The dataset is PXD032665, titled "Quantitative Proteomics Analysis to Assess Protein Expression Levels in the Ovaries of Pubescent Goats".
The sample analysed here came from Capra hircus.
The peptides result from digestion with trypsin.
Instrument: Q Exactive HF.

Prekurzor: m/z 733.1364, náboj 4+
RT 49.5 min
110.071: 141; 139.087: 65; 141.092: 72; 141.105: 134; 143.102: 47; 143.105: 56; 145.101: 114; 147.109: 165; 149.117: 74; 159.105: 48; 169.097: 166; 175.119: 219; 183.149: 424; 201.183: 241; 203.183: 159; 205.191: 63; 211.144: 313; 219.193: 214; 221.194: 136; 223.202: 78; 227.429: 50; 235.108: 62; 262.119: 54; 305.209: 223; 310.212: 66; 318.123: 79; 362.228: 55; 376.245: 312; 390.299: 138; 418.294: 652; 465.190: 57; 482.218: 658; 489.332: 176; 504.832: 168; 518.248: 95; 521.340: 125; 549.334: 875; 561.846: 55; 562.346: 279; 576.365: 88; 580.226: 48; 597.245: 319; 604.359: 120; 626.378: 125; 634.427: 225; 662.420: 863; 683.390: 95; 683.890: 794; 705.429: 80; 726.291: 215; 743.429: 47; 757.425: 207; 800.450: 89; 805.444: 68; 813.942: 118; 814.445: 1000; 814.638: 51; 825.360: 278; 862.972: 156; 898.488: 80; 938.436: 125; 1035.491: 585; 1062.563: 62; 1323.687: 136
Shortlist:
1. (+304.21)-ALSK(+304.21)DQDFNPAVPLVEN(+0.98)FC(+57.02)R: 99%
Elemental formula: C116[13C]14H205N33[15N]2O39S; Calculated monoisotopic mass: 2928.5265 Da; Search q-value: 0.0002; Protein's organism: Capra hircus; Measured neutral mass: 2928.516 Da; Stretches of unproven order: F18-C19
Fragment ions:
ion	m/z
PA internal	169.097
y1	175.119
PL-CO internal	183.149
PL internal	211.144
FN internal	262.119
tag ion	305.209
VPL internal	310.212
y2-NH3	318.123
b1	376.245
y3-NH3	465.190
y3	482.218
b2	489.332
b4++	504.832
y8++	518.248
b5++	562.346
b3	576.365
y4-NH3	580.226
y4	597.245
b6++	626.378
b7++	683.890
y5	726.291
b8++	757.425
b9-H2O++	805.444
b9++	814.445
y6	825.360
b10++	862.972
b11++	898.488
y7	938.436
y8	1035.491